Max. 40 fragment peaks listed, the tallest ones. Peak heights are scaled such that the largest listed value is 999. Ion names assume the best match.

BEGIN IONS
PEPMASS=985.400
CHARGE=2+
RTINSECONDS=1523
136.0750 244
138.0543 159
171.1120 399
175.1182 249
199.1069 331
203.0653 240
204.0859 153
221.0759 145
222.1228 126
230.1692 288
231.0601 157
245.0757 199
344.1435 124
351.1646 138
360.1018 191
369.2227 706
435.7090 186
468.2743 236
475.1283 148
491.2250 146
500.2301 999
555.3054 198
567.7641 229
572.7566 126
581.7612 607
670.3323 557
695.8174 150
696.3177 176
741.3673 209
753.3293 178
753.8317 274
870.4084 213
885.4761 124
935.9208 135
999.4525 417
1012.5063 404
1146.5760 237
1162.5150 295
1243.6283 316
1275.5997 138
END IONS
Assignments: 221.0759: y2 | 468.2743: b2 | 555.3054: b3 | 670.3323: b4 | 741.3673: b5 | 870.4084: b6 | 999.4525: b7 | 500.2301: b7^2+ | 1162.5150: b8 | 581.7612: b8^2+ | 1275.5997: b9 | 695.8174: b10^2+ | 753.3293: b11^2+ | 203.0653: y2-H2O | 491.2250: b7-H2O^2+ | 572.7566: b8-H2O^2+ | 231.0601: int. DD | 245.0757: int. DE | 344.1435: int. LDD | 360.1018: int. DDE | 475.1283: int. DDED | 136.0750: imm(Y) | 230.1692: cleaved tag | 696.3177: b10^2+ 13C | 753.8317: b11^2+ 13C
Top candidate: [+229.1629]-THSN[+0.9840]AEEYLDDEDSD, high, 99%
Formula: C77[13C]4H117N18[15N]O38 | Explained intensity: 63% | Bonds covered: 11 of 14 | Species: Danio rerio | Order not fixed by the main ion series: T1-H2, E12-D13, S14-D15

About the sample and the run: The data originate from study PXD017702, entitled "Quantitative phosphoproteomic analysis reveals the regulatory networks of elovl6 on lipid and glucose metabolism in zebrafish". The biological source of the sample is Danio rerio. The study asks how loss of the fatty acid elongase elovl6 rewires lipid and glucose metabolism in zebrafish liver. Livers of wild-type and elovl6 knockout fish (three fish pooled per sample, three samples per genotype) were analysed by transcriptomics, TMT proteomics and TMT phosphoproteomics. These runs are high-pH fractions of one TMT-labelled, phosphopeptide-enriched pool holding both genotypes. Liver lysis in 8 M urea, trypsin digestion, TMT labelling and pooling, high-pH reverse-phase fractionation into 6 fractions, IMAC phosphopeptide enrichment; nanoLC (EASY-nLC 1000) Q Exactive Plus DDA, HCD. The protein sample was treated with trypsin for digestion. Fragmentation by HCD; spectra measured on Q Exactive Plus.